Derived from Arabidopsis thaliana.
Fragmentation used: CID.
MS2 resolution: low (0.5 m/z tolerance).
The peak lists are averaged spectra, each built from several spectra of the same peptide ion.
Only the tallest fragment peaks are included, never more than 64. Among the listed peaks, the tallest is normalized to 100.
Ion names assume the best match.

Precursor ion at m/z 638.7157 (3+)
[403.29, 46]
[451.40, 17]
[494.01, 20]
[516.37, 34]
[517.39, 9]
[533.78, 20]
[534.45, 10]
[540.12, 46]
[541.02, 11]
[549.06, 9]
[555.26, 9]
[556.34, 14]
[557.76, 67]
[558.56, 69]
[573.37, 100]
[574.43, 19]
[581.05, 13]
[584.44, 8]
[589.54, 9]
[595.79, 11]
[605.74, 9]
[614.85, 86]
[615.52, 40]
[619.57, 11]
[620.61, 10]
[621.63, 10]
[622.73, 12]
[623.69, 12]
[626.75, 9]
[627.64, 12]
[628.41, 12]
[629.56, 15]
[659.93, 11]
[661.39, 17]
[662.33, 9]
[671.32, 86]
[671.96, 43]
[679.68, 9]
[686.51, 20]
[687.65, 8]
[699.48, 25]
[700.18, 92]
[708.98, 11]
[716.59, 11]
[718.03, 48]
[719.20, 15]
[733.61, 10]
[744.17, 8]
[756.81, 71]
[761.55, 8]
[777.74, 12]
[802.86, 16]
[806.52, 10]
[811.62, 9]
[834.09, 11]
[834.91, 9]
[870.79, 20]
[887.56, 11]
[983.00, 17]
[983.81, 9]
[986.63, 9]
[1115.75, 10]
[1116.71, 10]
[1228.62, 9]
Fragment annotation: y3 +NNR = 403.29, y4 +I = 516.37, y5 +G = 573.37, y6 +I = 686.51, y13++ = 699.48, b6 = 887.56, b7 +V = 986.63, b7++ = 494.01, b8 +E = 1115.75, b8++ = 558.56, b9 +L = 1228.62, b9++ = 614.85, b10++ +I = 671.32, b11++ +G = 700.18, b12++ +I = 756.81, b14++ +NN = 870.79, y5-NH3 = 556.34, y5 isotope = 574.43, y6 isotope = 687.65
Match: (itraq8)-VLAIEGVELIGINNR
Conf.: 0.99
Theoretical neutral mass: 1913.1253 Da
Cleavages seen: 9 of 14